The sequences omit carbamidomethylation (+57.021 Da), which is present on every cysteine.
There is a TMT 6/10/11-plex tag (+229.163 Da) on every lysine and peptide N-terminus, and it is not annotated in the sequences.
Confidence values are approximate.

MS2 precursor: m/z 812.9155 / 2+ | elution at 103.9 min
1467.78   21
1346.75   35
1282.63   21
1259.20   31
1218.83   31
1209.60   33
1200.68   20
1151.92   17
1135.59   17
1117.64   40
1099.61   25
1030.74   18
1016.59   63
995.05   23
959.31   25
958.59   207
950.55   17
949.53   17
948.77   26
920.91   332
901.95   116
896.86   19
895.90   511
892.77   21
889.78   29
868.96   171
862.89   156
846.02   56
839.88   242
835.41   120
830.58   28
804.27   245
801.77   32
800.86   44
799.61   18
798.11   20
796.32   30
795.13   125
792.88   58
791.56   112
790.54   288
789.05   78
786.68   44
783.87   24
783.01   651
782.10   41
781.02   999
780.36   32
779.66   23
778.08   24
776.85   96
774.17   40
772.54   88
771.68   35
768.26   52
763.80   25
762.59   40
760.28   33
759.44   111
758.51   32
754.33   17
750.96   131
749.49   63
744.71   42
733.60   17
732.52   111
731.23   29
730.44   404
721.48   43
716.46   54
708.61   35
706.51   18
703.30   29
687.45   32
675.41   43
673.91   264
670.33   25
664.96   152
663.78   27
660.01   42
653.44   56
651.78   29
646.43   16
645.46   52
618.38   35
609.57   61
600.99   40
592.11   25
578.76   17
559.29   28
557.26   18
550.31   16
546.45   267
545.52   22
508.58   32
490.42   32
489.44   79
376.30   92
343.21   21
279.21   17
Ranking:
1. IFYHPETTQLM[Oxidation] [firm, 99%]
Modified residues: oxidation on M11; Calculated mass: 1623.8170 Da; Matched intensity: 21%; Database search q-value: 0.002; Source protein: RNA-binding protein FXR1 (FXR1, P51114); Position in protein: 159-169; Precursor neutral mass: 1623.816 Da
Fragment matches:
730.44,b10(2+)
790.54,b4
673.91,b9(2+)
664.96,b9-H2O(2+)
835.41,y7
791.56,b4+i
772.54,b4-H2O
1016.59,b6
653.44,b3
762.59,a4
1346.75,b9
1218.83,b8
1099.61,b7-H2O
343.21,b1
1282.63,y10
279.21,y2

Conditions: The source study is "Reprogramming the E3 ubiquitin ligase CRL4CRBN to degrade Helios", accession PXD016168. The biological material was derived from Homo sapiens. Experimental condition: run type: fraction series; strain: Jurkat; material: cells; health: T-cell acute lymphoblastic leukemia cell line; time: 4 hours; tmt channels: vehicle (DMSO) x3, ALV1 1 µM, ALV2 1 µM; fraction: 21. Enzyme used for proteolysis: trypsin. Fragment spectra were generated by CID and measured on Orbitrap Fusion Lumos. Low-resolution MS/MS; allow 0.5 m/z on fragment masses.